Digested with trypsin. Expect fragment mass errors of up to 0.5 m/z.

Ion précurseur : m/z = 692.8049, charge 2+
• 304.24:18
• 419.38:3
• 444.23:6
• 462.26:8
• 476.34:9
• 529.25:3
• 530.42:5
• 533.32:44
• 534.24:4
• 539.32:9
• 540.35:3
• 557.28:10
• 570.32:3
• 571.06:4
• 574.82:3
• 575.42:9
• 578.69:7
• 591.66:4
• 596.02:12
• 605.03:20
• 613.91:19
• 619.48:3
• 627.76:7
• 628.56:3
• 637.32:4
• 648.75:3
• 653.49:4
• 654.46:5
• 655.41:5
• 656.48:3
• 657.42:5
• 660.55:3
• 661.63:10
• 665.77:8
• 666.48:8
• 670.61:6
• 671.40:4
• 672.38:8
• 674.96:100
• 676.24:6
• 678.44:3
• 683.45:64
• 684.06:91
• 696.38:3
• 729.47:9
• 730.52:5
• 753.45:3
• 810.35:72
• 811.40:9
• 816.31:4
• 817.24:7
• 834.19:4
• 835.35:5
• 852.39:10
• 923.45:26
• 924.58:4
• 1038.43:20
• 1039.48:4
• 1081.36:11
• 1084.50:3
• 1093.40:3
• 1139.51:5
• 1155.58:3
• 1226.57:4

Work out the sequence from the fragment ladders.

At charge 2+, a precursor m/z of 692.8049 gives a neutral mass of 1383.595 Da.

The y-ion series, read from the C-terminus, with a start of 19.018 (water plus a proton):
y2 304.24: +285.22 = tentatively E + R, or V + W, order unknown
y3 419.38: +115.14 = D
y4 476.34: +56.96 = G
y5 533.32: +56.98 = G
y6 696.38: +163.06 = Y
y7 810.35: +113.97 = N
y8 923.45: +113.10 = L/I
y9 1038.43: +114.98 = D
y10 1139.51: +101.08 = T
y11 1226.57: +87.06 = S
Gap from the last y ion to MH+: 158.03 = tentatively A + S, or G + T, order unknown

Reading from the N-terminal end, the b series starts at a proton (1.007):
b(n) 462.26: +461.25 = an unassigned stretch
b(n) 575.42: +113.16 = L/I
b(n) 852.39: +276.97 = tentatively N + Y, order unknown
b(n) 1081.36: +228.97 = tentatively D + N, or K/Q + T, order unknown
Remainder from the last b ion to MH+ minus water: 285.23 = tentatively E + R, or V + W, order unknown

These singly charged ions give only part of the sequence: {158.03}STDLNYGGD{285.22}. Leu and Ile weigh the same, so both are written L.

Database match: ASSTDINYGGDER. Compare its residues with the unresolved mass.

AS weighs 158.069, for the gap of 158.03.
ER weighs 285.144, for the gap of 285.22.
Its calculated mass is 1383.590 Da, and the precursor gives 1383.595.

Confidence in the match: high
Peak labels: y2 304.24, y3 419.38, b5-H2O 444.23, b5 462.26, y4 476.34, y5 533.32, y5 iso1 534.24, b6-H2O 557.28, y10(2+) 570.32, b6 575.42, y11-H2O(2+) 605.03, y11(2+) 613.91, y12(2+) 657.42, b7-NH3 672.38, precursor-H2O(2+) 684.06, y6 696.38, y7 810.35, y7 iso1 811.40, b8-NH3 835.35, b8 852.39, y8 923.45, y8 iso1 924.58, y9 1038.43, y9 iso1 1039.48, b11 1081.36, y10 1139.51, y11 1226.57